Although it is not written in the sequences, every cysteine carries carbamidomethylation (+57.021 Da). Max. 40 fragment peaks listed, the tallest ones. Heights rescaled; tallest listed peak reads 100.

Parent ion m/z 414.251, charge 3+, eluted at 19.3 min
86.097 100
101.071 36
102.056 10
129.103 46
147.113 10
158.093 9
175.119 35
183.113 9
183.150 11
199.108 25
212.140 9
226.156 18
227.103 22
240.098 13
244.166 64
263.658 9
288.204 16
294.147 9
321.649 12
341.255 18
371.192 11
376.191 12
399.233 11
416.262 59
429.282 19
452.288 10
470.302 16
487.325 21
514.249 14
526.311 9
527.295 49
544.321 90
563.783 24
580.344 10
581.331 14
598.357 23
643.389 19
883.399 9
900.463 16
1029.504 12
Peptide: KVIEQVQQIR
Probability: 99%
Modified residues: none
Molecular formula: C54H97N17O16
Calculated monoisotopic mass: 1239.7299 Da
Bond coverage: 7 of 9
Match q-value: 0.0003
Neutral mass: 1239.731 Da
Residues the ladder does not order: K1-I3
Peak identities: 86.097 immonium L/I | 101.071 immonium Q | 102.056 immonium E | 158.093 y1-NH3 | 175.119 y1 | 288.204 y2 | 341.255 b3 | 371.192 internal IEQ | 399.233 y3-NH3 | 416.262 y3 | 452.288 b4-H2O | 470.302 b4 | 526.311 y4-H2O | 527.295 y4-NH3 | 544.321 y4 | 580.344 b5-H2O | 581.331 b5-NH3 | 598.357 b5 | 643.389 y5

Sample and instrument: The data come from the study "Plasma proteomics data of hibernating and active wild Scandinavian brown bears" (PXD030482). The sample analysed here came from Ursus arctos arctos. Sample details: material: blood plasma (EDTA); extract: 50K MWCO filter permeate. Protease: trypsin. Acquired on Q Exactive HF with HCD.